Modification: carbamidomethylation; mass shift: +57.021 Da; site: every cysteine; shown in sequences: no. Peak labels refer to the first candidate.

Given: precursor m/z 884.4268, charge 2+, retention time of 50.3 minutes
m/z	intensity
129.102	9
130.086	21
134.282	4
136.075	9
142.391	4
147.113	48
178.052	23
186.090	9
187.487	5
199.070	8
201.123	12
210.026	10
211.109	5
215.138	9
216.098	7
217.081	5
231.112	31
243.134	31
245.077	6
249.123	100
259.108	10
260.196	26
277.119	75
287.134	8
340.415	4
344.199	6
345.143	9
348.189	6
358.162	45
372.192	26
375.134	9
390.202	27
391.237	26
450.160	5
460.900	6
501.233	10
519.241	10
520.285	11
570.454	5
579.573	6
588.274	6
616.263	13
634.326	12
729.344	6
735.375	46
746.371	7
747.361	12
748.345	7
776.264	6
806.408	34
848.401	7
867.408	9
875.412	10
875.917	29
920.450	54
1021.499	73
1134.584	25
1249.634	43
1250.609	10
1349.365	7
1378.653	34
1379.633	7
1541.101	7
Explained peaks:
| m/z | ion |
|---|---|
| 249.123 | a2 |
| 277.119 | b2 |
| 1021.499 | y9 |
| 920.450 | y8 |
| 147.113 | y1 |
| 735.375 | y6 |
| 358.162 | LED internal |
| 806.408 | y7 |
| 1378.653 | y12 |
| 243.134 | LE internal |
| 875.917 | parent-17^2 |
| 390.202 | b3 |
| 260.196 | y2 |
| 372.192 | b3-18 |
| 391.237 | y3 |
| 1134.584 | y10 |
| 130.086 | y1-17 |
| 616.263 | b5-18 |
| 747.361 | b6 |
| 634.326 | y5 |
| 520.285 | y4 |
| 501.233 | b4-18 |
| 875.412 | parent-18^2 |
| 519.241 | b4 |
| 259.108 | b2-18 |
| 375.134 | NEM internal |
| 215.138 | LT internal |
| 129.102 | y1-18 |
| 345.143 | TNE internal |
| 287.134 | TNA internal |
| 216.098 | TN internal |
| 848.401 | b7 |
| 746.371 | y13^2 |
| 245.077 | ED internal |
| 729.344 | b6-18 |
| 217.081 | ED-28 internal |
Top hit: EFLEDLTNATNEMIK (99%)
Modifications: none
Calculated mass: 1766.8397 Da
Protein match: Calcium-binding protein 4a (cbpD1, Q54RF4)
Position in protein: 6-20
Order taken from the database: E1-F2

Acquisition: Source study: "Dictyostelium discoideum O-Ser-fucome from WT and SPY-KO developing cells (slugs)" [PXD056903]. Sample origin: Dictyostelium discoideum. Conditions of this sample: strain: AX3; genotype: wild type; treatment: immunoprecipitation with anti-O-Ser-fucose antibody; extract: anti-FOS immunoprecipitate. Digestion protease: trypsin. Setup: Q Exactive Plus, HCD.